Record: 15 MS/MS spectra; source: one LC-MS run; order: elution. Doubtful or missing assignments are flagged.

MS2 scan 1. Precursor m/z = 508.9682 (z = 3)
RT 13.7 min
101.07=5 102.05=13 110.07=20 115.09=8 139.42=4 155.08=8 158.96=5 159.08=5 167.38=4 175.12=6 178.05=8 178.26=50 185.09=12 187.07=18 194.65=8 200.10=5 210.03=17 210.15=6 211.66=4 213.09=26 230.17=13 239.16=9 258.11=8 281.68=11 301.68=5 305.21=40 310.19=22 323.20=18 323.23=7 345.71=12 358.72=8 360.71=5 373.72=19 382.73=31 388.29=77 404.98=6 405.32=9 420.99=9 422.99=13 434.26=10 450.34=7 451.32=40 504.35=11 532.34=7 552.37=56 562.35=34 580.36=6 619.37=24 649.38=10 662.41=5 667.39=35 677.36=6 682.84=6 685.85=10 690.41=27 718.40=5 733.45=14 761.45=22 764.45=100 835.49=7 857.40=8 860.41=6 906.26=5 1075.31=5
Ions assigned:
451.32	y1
552.37	y2
667.39	y3
764.45	y4
382.73	y4 2+
835.49	y5
258.11	b3
690.41	b4
345.71	b4 2+
761.45	b5
649.38	y3-H2O
373.72	y4-H2O 2+
101.07	a2
662.41	a4
733.45	a5
619.37	internal GEK(tmtpro)
102.05	immonium E
305.21	cleaved tag
Potential peptides:
* AGEK(tmtpro)APDTK(tmtpro) | high
Formula: C54[13C]14H115N13[15N]4O21 | Monoisotopic mass: 1523.8805 Da | Share of listed intensity explained: 46% | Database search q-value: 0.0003 | Precursor neutral mass: 1523.883 Da | Residues the ladder does not order: A1-E3

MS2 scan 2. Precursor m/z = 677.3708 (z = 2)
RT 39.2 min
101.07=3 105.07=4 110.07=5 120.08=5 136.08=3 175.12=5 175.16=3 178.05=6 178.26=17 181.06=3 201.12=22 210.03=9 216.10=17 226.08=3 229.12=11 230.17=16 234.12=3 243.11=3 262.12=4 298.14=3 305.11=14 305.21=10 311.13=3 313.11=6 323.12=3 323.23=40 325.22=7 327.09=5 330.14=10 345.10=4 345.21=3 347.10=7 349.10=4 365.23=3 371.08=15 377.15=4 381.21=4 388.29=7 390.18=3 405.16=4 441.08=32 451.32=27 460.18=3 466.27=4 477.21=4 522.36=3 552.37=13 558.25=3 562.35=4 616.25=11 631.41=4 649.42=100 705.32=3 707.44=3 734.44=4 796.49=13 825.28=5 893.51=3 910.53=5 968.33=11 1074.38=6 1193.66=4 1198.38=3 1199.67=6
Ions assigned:
451.32	y1
552.37	y2
649.42	y3
796.49	y4
910.53	y5
229.12	b2
558.25	b5
705.32	b6
631.41	y3-H2O
893.51	y5-NH3
298.14	b3-H2O
201.12	a2
330.14	internal SQN
390.18	internal QNF
477.21	internal SQNF
101.07	immonium Q
120.08	immonium F
305.21	cleaved tag
Potential peptides:
* DISQNFPTK(tmtpro) | high
Formula: C54[13C]7H97N13[15N]2O19 | Monoisotopic mass: 1352.7261 Da | Share of listed intensity explained: 42% | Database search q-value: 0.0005 | Precursor neutral mass: 1352.727 Da | Residues the ladder does not order: D1-I2, S3-Q4

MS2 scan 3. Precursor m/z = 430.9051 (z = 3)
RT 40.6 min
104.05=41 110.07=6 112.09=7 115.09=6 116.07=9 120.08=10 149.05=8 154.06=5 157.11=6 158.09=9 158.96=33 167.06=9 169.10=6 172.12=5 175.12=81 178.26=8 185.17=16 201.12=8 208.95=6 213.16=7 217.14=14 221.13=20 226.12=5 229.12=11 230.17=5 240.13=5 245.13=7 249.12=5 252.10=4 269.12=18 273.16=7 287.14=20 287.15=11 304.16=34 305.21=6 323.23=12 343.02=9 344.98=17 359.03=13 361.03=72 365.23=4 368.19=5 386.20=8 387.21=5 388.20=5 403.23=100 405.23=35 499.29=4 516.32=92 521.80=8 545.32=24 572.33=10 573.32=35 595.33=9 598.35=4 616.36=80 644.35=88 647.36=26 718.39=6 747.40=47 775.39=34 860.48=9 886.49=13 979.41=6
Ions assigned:
175.12	y1
304.16	y2
403.23	y3
516.32	y4
647.36	y5
718.39	y6
886.49	y8
521.80	y9 2+
595.33	y10 2+
249.12	b2
405.23	b3
573.32	b5
644.35	b6
775.39	b7
388.20	b7 2+
157.11	y1-H2O
158.09	y1-NH3
287.14	y2-NH3
386.20	y3-NH3
499.29	y4-NH3
387.21	b3-H2O
221.13	a2
545.32	a5
616.36	a6
747.40	a7
169.10	internal PA
185.17	internal LV-CO
201.12	internal VE-CO
213.16	internal LV
217.14	internal ML-CO
229.12	internal VE
240.13	internal PAA
245.13	internal ML
104.05	immonium M
112.09	immonium R-NH3
120.08	immonium F
Potential peptides:
* TFRPAAMLVER | high
Formula: C57H95N17O15S | Monoisotopic mass: 1289.6914 Da | Share of listed intensity explained: 75% | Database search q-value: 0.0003 | Precursor neutral mass: 1289.693 Da | Residues the ladder does not order: P4-A5

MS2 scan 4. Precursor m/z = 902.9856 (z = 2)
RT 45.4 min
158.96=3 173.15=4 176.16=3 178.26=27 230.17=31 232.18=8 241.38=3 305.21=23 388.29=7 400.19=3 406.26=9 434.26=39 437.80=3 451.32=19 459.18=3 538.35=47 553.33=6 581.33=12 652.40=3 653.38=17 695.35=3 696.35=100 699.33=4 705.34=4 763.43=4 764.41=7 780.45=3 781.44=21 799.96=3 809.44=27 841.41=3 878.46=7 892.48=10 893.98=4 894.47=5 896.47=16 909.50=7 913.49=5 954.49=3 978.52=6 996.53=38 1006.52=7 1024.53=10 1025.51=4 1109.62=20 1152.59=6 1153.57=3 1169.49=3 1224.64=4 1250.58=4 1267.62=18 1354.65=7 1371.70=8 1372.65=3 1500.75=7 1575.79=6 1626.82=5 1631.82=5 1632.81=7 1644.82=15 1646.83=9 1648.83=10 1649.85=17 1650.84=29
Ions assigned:
451.32	y1
538.35	y2
653.38	y3
781.44	y4
909.50	y5
996.53	y6
1109.62	y7
1224.64	y8
1371.70	y9
434.26	b1
581.33	b2
696.35	b3
809.44	b4
896.47	b5
1024.53	b6
1152.59	b7
1267.62	b8
1354.65	b9
763.43	y4-H2O
764.41	y4-NH3
892.48	y5-NH3
978.52	y6-H2O
878.46	b5-H2O
1006.52	b6-H2O
1250.58	b8-NH3
406.26	a1
553.33	a2
893.98	p-H2O 2+
894.47	p-NH3 2+
459.18	internal SQQN(deam)
305.21	cleaved tag
Potential peptides:
* (tmtpro)-EFDISQQN(deam)SK(tmtpro) | high
Formula: C66[13C]14H127N15[15N]4O27 | Monoisotopic mass: 1803.9500 Da | Share of listed intensity explained: 67% | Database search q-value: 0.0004 | Precursor neutral mass: 1803.957 Da | Residues the ladder does not order: none

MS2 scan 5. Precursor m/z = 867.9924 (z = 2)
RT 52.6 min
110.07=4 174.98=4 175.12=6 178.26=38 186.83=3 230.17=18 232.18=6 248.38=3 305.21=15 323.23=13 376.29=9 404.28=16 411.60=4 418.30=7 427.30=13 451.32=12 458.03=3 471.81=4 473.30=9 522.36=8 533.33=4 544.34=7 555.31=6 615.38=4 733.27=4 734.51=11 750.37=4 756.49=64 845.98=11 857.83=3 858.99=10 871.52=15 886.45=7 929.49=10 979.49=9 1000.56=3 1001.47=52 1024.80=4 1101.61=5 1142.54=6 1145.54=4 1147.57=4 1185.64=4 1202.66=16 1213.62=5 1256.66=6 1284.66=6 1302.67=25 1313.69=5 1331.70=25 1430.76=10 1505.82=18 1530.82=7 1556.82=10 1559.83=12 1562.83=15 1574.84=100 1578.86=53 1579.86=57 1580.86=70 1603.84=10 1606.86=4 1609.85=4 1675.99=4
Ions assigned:
451.32	y1
522.36	y2
734.51	y4
871.52	y5
1000.56	y6
1101.61	y7
1202.66	y8
1331.70	y9
404.28	b1
533.33	b2
1001.47	b6
1213.62	b8
1284.66	b9
1185.64	y8-NH3
1313.69	y9-H2O
376.29	a1
1256.66	a9
858.99	p-H2O 2+
305.21	cleaved tag
Potential peptides:
* (tmtpro)-VETTEDLVAK(tmtpro), carrying a sodium ion in place of a proton (+21.982 Da) at an undetermined site | fairly high
Precursor neutral mass: 1733.970 Da

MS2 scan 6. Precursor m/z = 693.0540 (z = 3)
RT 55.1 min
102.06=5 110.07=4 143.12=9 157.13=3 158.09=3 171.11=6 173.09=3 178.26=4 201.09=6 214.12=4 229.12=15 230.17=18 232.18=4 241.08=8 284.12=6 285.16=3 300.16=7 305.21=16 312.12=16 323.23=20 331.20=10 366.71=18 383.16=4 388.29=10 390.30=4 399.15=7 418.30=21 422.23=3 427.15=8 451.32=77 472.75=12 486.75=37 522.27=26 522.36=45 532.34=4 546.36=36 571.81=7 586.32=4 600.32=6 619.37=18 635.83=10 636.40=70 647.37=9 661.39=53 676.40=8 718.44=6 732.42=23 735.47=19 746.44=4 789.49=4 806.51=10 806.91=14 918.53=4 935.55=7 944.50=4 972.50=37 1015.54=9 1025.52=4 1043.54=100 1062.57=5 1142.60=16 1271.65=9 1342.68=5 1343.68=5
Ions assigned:
451.32	y1
522.36	y2
636.40	y3
735.47	y4
806.51	y5
935.55	y6
418.30	b1
546.36	b2
661.39	b3
732.42	b4
972.50	b6
1043.54	b7
1142.60	b8
1271.65	b9
1342.68	b10
619.37	y3-NH3
718.44	y4-NH3
789.49	y5-NH3
918.53	y6-NH3
1025.52	b7-H2O
390.30	a1
944.50	a6
1015.54	a7
143.12	internal AV-CO
171.11	internal AV
173.09	internal EA-CO
201.09	internal EA
214.12	internal VN
229.12	internal VE
241.08	internal E(-h2o)E
285.16	internal AVN
300.16	internal EAV
312.12	internal AE(-h2o)E
383.16	internal AE(-h2o)EA
427.15	internal DAE(-h2o)E
102.06	immonium E
305.21	cleaved tag
1343.68	b10 M+1
Potential peptides:
* (tmtpro)-LQDAE(-h2o)EAVEAVNAK(tmtpro) | medium
* (tmtpro)-LQDAEE(-h2o)AVEAVNAK(tmtpro) | very low
Same sequence; the site is what is uncertain.
Precursor neutral mass: 2076.140 Da

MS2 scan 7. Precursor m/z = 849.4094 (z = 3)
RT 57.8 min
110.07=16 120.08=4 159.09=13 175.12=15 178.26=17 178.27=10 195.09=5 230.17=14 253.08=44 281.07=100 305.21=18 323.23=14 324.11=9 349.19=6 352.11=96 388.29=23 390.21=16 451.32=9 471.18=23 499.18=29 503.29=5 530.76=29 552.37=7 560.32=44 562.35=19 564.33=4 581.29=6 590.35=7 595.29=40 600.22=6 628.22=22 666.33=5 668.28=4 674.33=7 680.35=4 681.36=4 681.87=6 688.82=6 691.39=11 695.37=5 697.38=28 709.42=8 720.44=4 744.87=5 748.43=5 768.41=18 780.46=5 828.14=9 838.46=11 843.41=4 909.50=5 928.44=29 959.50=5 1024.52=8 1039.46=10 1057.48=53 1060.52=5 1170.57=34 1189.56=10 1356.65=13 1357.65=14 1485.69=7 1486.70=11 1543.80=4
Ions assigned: no assignments
Potential peptides: unassigned
Precursor neutral mass: 2545.206 Da

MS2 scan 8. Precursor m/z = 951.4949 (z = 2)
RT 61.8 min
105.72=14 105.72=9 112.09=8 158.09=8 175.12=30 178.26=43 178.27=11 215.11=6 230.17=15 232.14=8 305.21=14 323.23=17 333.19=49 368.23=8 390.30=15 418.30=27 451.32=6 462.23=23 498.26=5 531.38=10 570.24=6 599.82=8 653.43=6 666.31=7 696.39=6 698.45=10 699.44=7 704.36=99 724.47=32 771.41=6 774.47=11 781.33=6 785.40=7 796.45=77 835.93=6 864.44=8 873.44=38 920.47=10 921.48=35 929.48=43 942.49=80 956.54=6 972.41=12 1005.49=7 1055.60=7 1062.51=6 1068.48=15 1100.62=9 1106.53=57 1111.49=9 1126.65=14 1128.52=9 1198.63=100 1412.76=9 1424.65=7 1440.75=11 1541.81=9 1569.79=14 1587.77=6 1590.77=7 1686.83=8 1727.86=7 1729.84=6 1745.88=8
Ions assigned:
175.12	y1
232.14	y2
333.19	y3
462.23	y4
704.36	y6
1005.49	y9
1106.53	y10
418.30	b1
531.38	b2
796.45	b5
1198.63	b9
1440.75	b11
1569.79	b12
1727.86	b14
158.09	y1-NH3
215.11	y2-NH3
390.30	a1
1412.76	a11
942.49	p-H2O 2+
112.09	immonium R-NH3
305.21	cleaved tag
Potential peptides:
* (tmtpro)-ILGADTSVDLEETGR, carrying a sodium ion in place of a proton (+21.982 Da) at an undetermined site | fairly high
Precursor neutral mass: 1900.975 Da

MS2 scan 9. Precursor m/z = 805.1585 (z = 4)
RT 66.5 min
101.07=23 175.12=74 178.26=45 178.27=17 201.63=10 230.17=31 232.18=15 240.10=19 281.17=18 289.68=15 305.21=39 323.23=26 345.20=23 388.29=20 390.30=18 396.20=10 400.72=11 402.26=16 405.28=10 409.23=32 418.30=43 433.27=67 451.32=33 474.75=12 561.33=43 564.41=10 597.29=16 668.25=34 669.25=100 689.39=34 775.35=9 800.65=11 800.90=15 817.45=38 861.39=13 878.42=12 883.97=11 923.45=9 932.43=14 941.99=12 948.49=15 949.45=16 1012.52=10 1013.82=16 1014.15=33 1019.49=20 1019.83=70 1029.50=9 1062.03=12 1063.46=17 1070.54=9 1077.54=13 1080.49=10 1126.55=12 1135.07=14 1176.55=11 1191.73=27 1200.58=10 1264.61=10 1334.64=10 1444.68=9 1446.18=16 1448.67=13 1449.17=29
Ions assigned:
175.12	y1
402.26	y3
201.63	y3 2+
396.20	y6 2+
878.42	y7
949.45	y8
1080.49	y9
597.29	y10 2+
941.99	y13 2+
1070.54	y15 2+
1135.07	y16 2+
1200.58	y17 2+
1264.61	y18 2+
433.27	b1
561.33	b2
689.39	b3
817.45	b4
948.49	b5
1077.54	b6
1334.64	b8
883.97	b9 2+
1012.52	b11 2+
861.39	y7-NH3
932.43	y8-NH3
1063.46	y9-NH3
1176.55	y10-NH3
1062.03	y15-NH3 2+
1126.55	y16-NH3 2+
405.28	a1
800.65	p-NH3 4+
101.07	immonium Q
305.21	cleaved tag
800.90	p-NH3 4+ M+1
Potential peptides:
* (tmtpro)-QQQQMEQEK(tmtpro)QELMASMEEARR via the M+1 peak | high
Formula: C119[13C]14H224N36[15N]4O45S3 | Monoisotopic mass: 3215.5982 Da | Share of listed intensity explained: 45% | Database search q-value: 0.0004 | Precursor neutral mass: 3216.605 Da (M+1 peak) | Residues the ladder does not order: Q7-E8, Q10-E11, M16-E18, A19-R20

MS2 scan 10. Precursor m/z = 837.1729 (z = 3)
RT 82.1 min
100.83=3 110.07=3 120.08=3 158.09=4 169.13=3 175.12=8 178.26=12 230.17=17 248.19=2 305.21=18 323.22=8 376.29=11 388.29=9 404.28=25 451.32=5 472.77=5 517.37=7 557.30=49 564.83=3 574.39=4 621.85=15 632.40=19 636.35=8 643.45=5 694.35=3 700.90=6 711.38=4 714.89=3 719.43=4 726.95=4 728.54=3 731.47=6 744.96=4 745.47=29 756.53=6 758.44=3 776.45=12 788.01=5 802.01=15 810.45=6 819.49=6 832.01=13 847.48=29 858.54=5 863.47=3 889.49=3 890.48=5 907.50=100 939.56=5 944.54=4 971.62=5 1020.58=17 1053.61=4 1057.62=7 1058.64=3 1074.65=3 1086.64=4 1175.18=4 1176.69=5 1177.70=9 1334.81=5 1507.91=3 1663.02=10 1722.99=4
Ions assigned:
175.12	y1
557.30	y5
711.38	y7
810.45	y8
907.50	y9
1020.58	y10
726.95	y11 2+
1663.02	y13
832.01	y13 2+
939.56	y16 2+
1053.61	y18 2+
404.28	b1
517.37	b2
632.40	b3
719.43	b4
776.45	b5
847.48	b6
944.54	b7
1057.62	b8
745.47	b9 2+
802.01	b10 2+
158.09	y1-NH3
636.35	y6-H2O
694.35	y7-NH3
889.49	y9-H2O
890.48	y9-NH3
758.44	b5-H2O
376.29	a1
819.49	a6
643.45	internal PIK(tmtpro)
756.53	internal PIK(tmtpro)I
305.21	cleaved tag
Potential peptides:
* (tmtpro)-VLDSGAPIK(tmtpro)IPVGPET(-h2o)LGR | low
* (tmtpro)-VLDSGAPIK(tmtpro)IPVGPE(-h2o)TLGR | very low
Same sequence; the site is what is uncertain.
Precursor neutral mass: 2508.497 Da

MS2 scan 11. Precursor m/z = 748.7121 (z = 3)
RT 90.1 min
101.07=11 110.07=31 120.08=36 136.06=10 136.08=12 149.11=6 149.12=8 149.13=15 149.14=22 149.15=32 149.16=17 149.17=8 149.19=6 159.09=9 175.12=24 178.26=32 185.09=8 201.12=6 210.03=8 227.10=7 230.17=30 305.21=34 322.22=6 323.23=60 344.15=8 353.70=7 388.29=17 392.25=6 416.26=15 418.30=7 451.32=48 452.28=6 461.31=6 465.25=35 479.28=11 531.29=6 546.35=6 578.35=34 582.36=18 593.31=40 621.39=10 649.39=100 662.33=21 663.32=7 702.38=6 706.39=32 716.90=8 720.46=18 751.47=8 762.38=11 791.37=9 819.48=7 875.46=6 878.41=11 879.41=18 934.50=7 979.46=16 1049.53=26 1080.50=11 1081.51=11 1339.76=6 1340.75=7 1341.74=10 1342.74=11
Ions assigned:
175.12	y1
416.26	y3
531.29	y4
662.33	y5
791.37	y6
878.41	y7
979.46	y8
1080.50	y9
465.25	b1
593.31	b2
706.39	b3
819.48	b4
934.50	b5
1049.53	b6
344.15	internal LDD
101.07	immonium Q
305.21	cleaved tag
879.41	y7 M+1
1081.51	y9 M+1
Potential peptides:
* (tmtpro)-C(cam)QLLDDLTTSEMDQLR via the M+2 peak | high
Formula: C86[13C]7H157N23[15N]2O34S2 | Monoisotopic mass: 2241.0942 Da | Share of listed intensity explained: 32% | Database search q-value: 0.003 | Precursor neutral mass: 2243.114 Da (M+2 peak) | Residues the ladder does not order: Q14-L15

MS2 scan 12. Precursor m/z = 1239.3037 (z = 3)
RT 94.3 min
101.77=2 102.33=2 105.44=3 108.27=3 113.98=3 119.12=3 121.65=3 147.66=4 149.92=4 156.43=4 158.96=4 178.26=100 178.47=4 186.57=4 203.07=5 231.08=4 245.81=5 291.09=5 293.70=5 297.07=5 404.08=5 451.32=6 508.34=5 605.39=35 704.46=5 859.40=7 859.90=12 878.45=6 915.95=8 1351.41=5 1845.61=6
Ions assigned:
451.32	y1
508.34	y2
605.39	y3
704.46	y4
878.45	b6
859.40	b12 2+
915.95	b13 2+
859.90	b12 2+ M+1
Potential peptides:
* (tmtpro)-EASTGQWQLC(cam)HDLVPGPEC(cam)VVDDLVPGK(tmtpro) via the M+1 peak | fairly high
Formula: C150[13C]14H258N38[15N]4O51S2 | Monoisotopic mass: 3713.8679 Da | Share of listed intensity explained: 31% | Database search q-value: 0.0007 | Precursor neutral mass: 3714.889 Da (M+1 peak) | Residues the ladder does not order: E1-Q6, W7-D12, V14-L24

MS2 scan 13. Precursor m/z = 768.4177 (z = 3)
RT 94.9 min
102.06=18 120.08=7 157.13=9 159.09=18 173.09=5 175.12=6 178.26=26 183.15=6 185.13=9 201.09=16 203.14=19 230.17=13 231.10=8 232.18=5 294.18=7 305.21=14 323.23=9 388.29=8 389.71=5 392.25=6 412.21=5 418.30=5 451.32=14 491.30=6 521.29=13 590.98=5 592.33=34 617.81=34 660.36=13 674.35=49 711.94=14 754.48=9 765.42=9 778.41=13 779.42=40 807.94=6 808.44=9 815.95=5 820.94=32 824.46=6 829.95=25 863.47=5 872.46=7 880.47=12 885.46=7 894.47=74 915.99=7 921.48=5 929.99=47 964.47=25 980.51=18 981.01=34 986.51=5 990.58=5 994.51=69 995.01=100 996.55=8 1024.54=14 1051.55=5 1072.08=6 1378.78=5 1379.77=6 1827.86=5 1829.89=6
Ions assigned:
203.14	y2
392.25	b1
521.29	b2
592.33	b3
778.41	b4
964.47	b6
617.81	b8 2+
674.35	b9 2+
779.42	b11 2+
829.95	b12 2+
894.47	b13 2+
929.99	b14 2+
994.51	b15 2+
185.13	y2-H2O
820.94	b12-H2O 2+
885.46	b13-H2O 2+
173.09	internal EA-CO
201.09	internal EA
231.10	internal TE
102.06	immonium E
159.09	immonium W
305.21	cleaved tag
995.01	b15 2+ M+1
Potential peptides:
* (tmtpro)-SEAWADNRLPLTEAELAL | fairly high
Formula: C96[13C]7H164N24[15N]2O33 | Monoisotopic mass: 2302.2130 Da | Share of listed intensity explained: 65% | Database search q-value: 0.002 | Precursor neutral mass: 2302.231 Da | Residues the ladder does not order: A5-D6, N7-R8, P10-L11, A17-L18

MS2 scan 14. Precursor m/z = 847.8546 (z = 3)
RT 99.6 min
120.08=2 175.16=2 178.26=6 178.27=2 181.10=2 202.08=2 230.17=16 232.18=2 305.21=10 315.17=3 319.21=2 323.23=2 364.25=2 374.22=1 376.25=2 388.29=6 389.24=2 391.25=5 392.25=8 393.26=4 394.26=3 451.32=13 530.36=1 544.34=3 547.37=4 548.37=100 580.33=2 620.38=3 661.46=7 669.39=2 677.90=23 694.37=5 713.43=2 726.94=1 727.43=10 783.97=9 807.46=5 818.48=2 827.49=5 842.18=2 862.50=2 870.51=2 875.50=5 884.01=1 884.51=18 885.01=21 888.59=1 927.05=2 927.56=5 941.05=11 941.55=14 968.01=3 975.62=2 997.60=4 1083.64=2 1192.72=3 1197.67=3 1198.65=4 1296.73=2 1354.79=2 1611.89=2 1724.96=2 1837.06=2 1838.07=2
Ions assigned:
451.32	y1
548.37	y2
661.46	y3
888.59	y5
975.62	y6
392.25	b1
580.33	b3
694.37	b4
807.46	b5
620.38	b6 2+
1354.79	b7
677.90	b7 2+
727.43	b8 2+
783.97	b9 2+
827.49	b10 2+
884.51	b11 2+
941.05	b12 2+
997.60	b13 2+
530.36	y2-H2O
669.39	b7-NH3 2+
818.48	b10-H2O 2+
875.50	b11-H2O 2+
364.25	a1
842.18	p-NH3 3+
202.08	internal SN
315.17	internal LSN
305.21	cleaved tag
885.01	b11 2+ M+1
941.55	b12 2+ M+1
Potential peptides:
* (tmtpro)-SSTNLK(tmtpro)DVLSNLIPK(tmtpro) | high
Formula: C95[13C]21H200N22[15N]6O33 | Monoisotopic mass: 2540.5359 Da | Share of listed intensity explained: 74% | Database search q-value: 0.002 | Precursor neutral mass: 2540.542 Da | Residues the ladder does not order: S2-T3

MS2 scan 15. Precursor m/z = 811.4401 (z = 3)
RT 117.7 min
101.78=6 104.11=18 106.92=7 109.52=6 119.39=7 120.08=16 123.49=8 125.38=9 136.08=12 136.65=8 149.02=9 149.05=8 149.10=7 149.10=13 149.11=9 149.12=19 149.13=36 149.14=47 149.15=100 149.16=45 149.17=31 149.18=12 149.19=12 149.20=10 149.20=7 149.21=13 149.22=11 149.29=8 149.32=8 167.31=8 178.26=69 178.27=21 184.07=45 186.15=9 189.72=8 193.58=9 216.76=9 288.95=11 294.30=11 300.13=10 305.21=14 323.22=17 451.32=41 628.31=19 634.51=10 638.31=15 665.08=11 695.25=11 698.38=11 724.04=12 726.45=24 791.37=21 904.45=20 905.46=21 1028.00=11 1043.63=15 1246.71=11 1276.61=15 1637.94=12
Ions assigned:
451.32	y1
726.45	y3
1043.63	y6
628.31	b2
791.37	b3
904.45	b4
120.08	immonium F
136.08	immonium Y
305.21	cleaved tag
905.46	b4 M+1
Potential peptides:
* (tmtpro)-YC(cam)YLQNEIFGLFQK(tmtpro) via the M+1 peak | medium
Precursor neutral mass: 2431.298 Da (M+1 peak)

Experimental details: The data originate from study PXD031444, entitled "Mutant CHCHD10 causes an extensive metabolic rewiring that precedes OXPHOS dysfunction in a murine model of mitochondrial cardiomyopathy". Sample: Mus musculus. The sample: material: heart. Digestion protease: trypsin. Spectra were recorded on Orbitrap Fusion Lumos using HCD fragmentation.